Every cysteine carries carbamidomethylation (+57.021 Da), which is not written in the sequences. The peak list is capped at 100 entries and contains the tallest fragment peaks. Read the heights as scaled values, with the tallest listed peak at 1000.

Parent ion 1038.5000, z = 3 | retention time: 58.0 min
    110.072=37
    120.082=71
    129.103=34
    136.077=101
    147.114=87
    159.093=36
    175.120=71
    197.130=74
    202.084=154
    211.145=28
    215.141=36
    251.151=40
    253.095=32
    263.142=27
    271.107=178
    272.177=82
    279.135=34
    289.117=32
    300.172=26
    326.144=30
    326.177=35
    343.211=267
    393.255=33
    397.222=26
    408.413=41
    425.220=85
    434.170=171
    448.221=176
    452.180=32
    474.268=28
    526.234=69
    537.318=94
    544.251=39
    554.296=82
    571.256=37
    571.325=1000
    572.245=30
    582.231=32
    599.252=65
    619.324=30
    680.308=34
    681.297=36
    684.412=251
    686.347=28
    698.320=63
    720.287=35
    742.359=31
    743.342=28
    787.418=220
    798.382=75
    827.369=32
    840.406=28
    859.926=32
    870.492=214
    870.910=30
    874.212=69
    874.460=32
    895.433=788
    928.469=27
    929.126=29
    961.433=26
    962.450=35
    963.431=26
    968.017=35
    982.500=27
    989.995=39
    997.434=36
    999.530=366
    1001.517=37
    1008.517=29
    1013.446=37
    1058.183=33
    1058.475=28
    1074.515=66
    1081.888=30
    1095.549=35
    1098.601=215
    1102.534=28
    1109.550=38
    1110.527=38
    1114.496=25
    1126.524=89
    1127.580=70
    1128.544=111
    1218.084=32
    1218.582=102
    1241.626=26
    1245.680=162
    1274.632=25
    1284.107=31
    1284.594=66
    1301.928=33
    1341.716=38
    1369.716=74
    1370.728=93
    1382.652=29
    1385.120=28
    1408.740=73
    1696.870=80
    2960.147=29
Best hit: [+43.0058]-EVDEQMLSVQSKNSSYFVEWIPNNVK
Estimated confidence: very likely, 85%
Other possibilities: n/a
Mods: carbamylation on the N-terminus | Theoretical neutral mass: 3112.4812 Da | Mass error: -1.0 ppm | Explained intensity: 39% | Bond coverage: 10 of 25 | Taxon: Homo sapiens | Stretches of unproven order: E1-K12, N13-S15, N23-V25
Fragment assignments: 120.082 [immonium F]; 129.103 [y1-H2O]; 136.077 [immonium Y]; 147.114 [y1]; 159.093 [immonium W]; 271.107 [int. NSS-H2O]; 289.117 [int. NSS]; 425.220 [int. PNNV]; 452.180 [int. NSSY]; 474.268 [y4]; 554.296 [y5-NH3]; 571.325 [y5]; 684.412 [y6]; 840.406 [y14-NH3 2+]; 870.492 [y7]; 982.500 [y8-NH3]; 999.530 [y8]; 1098.601 [y9]; 1245.680 [y10]; 1408.740 [y11]; 1696.870 [y14]

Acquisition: The sample under study is from Homo sapiens. The peptides come from proteins digested with trypsin. Ions fragmented via HCD.